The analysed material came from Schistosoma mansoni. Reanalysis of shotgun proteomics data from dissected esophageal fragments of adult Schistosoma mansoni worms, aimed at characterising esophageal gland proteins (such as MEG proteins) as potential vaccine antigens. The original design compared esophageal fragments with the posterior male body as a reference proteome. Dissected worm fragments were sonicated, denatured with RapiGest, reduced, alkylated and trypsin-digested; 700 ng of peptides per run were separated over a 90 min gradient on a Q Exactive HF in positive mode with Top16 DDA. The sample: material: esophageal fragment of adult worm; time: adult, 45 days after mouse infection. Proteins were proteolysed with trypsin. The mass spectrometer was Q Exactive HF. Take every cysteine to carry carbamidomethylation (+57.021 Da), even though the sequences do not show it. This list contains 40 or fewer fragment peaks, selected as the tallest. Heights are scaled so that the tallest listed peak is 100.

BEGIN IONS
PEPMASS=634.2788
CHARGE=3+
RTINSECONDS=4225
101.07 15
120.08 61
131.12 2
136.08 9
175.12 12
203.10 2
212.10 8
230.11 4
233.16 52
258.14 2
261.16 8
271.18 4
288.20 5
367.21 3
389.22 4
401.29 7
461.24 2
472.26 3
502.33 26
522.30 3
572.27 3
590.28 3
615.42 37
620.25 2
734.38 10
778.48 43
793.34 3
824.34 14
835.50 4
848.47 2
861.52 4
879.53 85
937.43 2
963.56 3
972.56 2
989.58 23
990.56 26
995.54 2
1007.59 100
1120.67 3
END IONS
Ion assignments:
- 620.25: y5
- 824.34: y7
- 937.43: y8
- 258.14: y2-H2O
- 120.08: imm F
Putative peptide: LCDEAFEVLGFNDDEK
Confidence: 0.60
Likely interfering peptide: FIQTYLTLLR [z=2] - y1 175.12, b2 261.16, y2 288.20, b3 389.22, y3 401.29, y4 502.33, y5 615.42, y6 778.48, y7 879.53, y8 1007.59, y9 1120.67